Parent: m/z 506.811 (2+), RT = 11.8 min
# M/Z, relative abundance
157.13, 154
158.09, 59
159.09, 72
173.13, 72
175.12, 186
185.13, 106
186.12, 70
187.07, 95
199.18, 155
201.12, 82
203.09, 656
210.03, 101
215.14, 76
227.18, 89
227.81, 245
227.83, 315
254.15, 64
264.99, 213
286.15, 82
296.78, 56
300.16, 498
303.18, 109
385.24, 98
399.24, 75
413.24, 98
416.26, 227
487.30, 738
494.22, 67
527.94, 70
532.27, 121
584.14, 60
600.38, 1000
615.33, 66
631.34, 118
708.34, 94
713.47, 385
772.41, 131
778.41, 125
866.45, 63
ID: ADLLIAIGAR (high)
Modified residues: none | Monoisotopic mass: 1011.6077 Da | Matched intensity: 59% | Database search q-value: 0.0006 | Observed mass: 1011.607 Da | Residues whose order the peaks leave open: A1-D2, G8-A9
Assignments: {"600.38": "y6+", "487.30": "y5+", "300.16": "b3+", "713.47": "y7+", "416.26": "y4+", "175.12": "y1+", "199.18": "internal-LL-CO", "157.13": "internal-IA-CO", "303.18": "y3+", "185.13": "internal-IA", "413.24": "b4+", "385.24": "a4+", "187.07": "b2+", "227.18": "internal-LL", "286.15": "y3-NH3+", "399.24": "y4-NH3+", "158.09": "y1-NH3+"}

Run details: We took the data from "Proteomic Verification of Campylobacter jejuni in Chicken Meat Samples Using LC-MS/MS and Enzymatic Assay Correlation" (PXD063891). Experimental condition: material: bacterial colonies isolated from retail chicken meat; medium: selective agar, microaerobic, 37 °C; extract: whole-cell lysate, in-gel trypsin digest. The protease used was trypsin. Spectrometer: Orbitrap Exploris 240.